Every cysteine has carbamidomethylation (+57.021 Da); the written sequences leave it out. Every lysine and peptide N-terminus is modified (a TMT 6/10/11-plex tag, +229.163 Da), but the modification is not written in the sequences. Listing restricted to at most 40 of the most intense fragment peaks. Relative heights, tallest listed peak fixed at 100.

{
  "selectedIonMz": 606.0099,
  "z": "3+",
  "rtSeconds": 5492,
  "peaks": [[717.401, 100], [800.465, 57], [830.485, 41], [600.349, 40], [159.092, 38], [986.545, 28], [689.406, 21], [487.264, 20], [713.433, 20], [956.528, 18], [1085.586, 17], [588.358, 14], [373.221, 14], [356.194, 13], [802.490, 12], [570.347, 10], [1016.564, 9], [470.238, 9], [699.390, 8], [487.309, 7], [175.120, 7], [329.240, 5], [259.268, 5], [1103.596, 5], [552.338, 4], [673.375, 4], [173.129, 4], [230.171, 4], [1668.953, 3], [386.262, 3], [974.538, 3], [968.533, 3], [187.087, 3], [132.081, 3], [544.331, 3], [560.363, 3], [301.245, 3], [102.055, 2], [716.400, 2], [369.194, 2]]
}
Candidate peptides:
  VGTTEIWSIINPTR: 99%
Modified residues: only the fixed ones; Protein: Laccase (cotA, P07788); Residues: 403-416; Protein's organism: Bacillus subtilis; Neutral mass: 1815.008 Da
What each peak is:
mz,ion
175.120,y1+
373.221,y3+
487.264,y4+
600.349,y5+
713.433,y6+
800.465,y7+
986.545,y8+
329.240,b1+
386.262,b2+
487.309,b3+
588.358,b4+
717.401,b5+
830.485,b6+
1016.564,b7+
1103.596,b8+
356.194,y3-NH3+
470.238,y4-NH3+
968.533,y8-H2O+
570.347,b4-H2O+
699.390,b5-H2O+
1085.586,b8-H2O+
301.245,a1+
560.363,a4+
689.406,a5+
802.490,a6+
102.055,imm. E
159.092,imm. W
230.171,tag ion

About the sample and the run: Biological source: Bacillus subtilis PY79. Conditions of this sample: strain: PY79; material: mature spores; extract: high pH reversed-phase peptide fraction; fraction: 7. Protein cleavage by trypsin. Spectrometer: Orbitrap Fusion.